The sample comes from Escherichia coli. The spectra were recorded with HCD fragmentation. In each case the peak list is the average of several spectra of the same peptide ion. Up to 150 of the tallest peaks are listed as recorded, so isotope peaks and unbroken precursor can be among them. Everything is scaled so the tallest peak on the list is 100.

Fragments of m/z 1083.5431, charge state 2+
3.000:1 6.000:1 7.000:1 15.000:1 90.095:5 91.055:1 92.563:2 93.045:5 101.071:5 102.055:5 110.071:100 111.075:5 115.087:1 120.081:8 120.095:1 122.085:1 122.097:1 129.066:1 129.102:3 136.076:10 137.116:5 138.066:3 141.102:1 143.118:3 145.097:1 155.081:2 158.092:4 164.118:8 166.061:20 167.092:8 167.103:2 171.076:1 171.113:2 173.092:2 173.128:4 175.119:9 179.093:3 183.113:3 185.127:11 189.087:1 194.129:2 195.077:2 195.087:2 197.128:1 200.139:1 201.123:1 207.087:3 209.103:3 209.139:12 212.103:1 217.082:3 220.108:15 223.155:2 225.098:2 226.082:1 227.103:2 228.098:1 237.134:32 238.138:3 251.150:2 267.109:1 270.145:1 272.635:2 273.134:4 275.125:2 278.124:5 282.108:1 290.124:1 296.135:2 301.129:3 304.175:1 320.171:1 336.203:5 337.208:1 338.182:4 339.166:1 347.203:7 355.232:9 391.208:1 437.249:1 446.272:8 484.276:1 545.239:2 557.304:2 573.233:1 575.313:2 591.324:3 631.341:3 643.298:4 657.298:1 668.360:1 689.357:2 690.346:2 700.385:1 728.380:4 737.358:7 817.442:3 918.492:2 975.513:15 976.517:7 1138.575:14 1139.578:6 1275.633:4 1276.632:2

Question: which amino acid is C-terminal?
That is arginine (R).

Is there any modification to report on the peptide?
The answer is yes: oxidation on M4 and a heavy SILAC label on R19.

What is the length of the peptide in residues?
19 amino acid residues.

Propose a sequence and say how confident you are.
VHVM(+15.99)SHALHYGTSVFEGIR(+10.01)
Confidence in the match: 98%
Competing matches: -

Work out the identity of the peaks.
110.071 Imm-H, 237.134 b2, 975.513 y9, 1138.575 y10, 209.139 a2, 185.127 y1, 136.076 Imm-Y, 355.232 y3, 120.081 Imm-F, 976.517 y9+i, 1139.578 y10+i, 336.203 b3, 102.055 Imm-E, 278.124 internal SHA-18, 111.075 Imm-H+i, 273.134 internal HY-28, 1275.633 y11, 207.087 internal SH-18, 817.442 y7, 238.138 b2+i, 301.129 internal HY, 143.118 internal GI-28, 209.103 internal HA, 631.341 y5, 251.150 internal LH, 918.492 y8, 223.155 internal LH-28, 225.098 internal SH, 1276.632 y11+i, 296.135 internal SHA, 171.113 internal GI, 171.076 internal TS-18, 337.208 b3+i, 484.276 y4, 189.087 internal TS

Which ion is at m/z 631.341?
The annotation at m/z 631.341 is y5, which stands for the last 5 residues (FEGIR), charge 1+.

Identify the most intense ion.
Assignment for m/z 110.071: Imm-H, i.e. the immonium ion of histidine.

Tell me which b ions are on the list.
b2 and b3.

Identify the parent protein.
Branched-chain-amino-acid aminotransferase (ilvE, P0AB80), residues 23 to 41.